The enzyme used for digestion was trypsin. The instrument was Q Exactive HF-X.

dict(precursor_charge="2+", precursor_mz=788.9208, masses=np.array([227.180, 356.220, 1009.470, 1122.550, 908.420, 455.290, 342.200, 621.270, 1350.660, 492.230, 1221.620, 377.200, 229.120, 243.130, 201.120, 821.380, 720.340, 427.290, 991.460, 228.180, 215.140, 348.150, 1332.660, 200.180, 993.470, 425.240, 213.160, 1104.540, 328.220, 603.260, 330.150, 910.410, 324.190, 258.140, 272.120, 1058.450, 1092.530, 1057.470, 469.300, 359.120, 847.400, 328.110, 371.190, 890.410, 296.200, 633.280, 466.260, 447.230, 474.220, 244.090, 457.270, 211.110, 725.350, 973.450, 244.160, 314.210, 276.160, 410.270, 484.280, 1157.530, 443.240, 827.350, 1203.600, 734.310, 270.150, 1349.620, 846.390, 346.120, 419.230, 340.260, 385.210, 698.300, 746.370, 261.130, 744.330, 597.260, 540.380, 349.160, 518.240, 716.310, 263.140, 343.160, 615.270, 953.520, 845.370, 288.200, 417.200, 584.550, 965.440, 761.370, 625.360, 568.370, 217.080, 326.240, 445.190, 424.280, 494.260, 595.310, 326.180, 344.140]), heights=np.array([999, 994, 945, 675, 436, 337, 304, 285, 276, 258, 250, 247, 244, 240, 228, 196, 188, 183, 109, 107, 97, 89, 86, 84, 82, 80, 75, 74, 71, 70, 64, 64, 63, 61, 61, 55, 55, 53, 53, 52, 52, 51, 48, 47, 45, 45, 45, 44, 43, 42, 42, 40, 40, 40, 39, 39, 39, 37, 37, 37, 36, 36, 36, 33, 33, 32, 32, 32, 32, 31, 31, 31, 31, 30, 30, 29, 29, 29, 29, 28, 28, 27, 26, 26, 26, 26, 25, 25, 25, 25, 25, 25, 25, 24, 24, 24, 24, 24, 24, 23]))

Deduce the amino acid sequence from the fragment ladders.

The 2+ precursor at m/z 788.9208 corresponds to a neutral mass of 1575.827 Da.

y series read C-terminus first; origin at water plus a proton (19.018):
y2 276.160: +257.142 = possibly E + K, or R + T (order not shown)
y3 377.200: +101.040 = T
y4 492.230: +115.030 = D
y5 621.270: +129.040 = E
y6 720.340: +99.070 = V
y7 821.380: +101.040 = T
y8 908.420: +87.040 = S
y9 1009.470: +101.050 = T
y10 1122.550: +113.080 = L/I
y11 1221.620: +99.070 = V
y12 1350.660: +129.040 = E
From the last y ion to the intact peptide (MH+): 226.17 = possibly L/I + L/I

b fragments, read from the N-terminus, starting with one proton (1.007):
b? 356.220: +355.213 = residues not identified by this step
b? 455.290: +99.070 = V
b? 568.370: +113.080 = L/I

Reading, N- to C-terminus: [226.17 Da]EVLTSTVEDT[257.142 Da] (unresolved stretches are given as masses). I and L are not distinguished.

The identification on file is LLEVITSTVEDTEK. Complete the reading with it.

The gap of 226.17 is LL, calculated 226.168.
The gap of 257.142 is EK, calculated 257.138.
Its calculated mass is 1575.824 Da, and the precursor gives 1575.827.

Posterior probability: 99%
Marked peaks: int VI at 213.160 | int IT at 215.140 | int DT at 217.080 | int EV at 229.120 | y2-H2O at 258.140 | y2 at 276.160 | int VIT at 314.210 | int LEV-H2O at 324.190 | a3 at 328.220 | int LEV at 342.200 | b3 at 356.220 | y3 at 377.200 | int STVE at 417.200 | a4 at 427.290 | int TVED at 445.190 | b4 at 455.290 | y4-H2O at 474.220 | y4 at 492.230 | b5 at 568.370 | y5-H2O at 603.260 | y5 at 621.270 | y6 at 720.340 | y7 at 821.380 | y8-H2O at 890.410 | y8 at 908.420 | y9-H2O at 991.460 | y9 at 1009.470 | y10-H2O at 1104.540 | y10 at 1122.550 | y11-H2O at 1203.600 | y11 at 1221.620 | y12-H2O at 1332.660 | y12 at 1350.660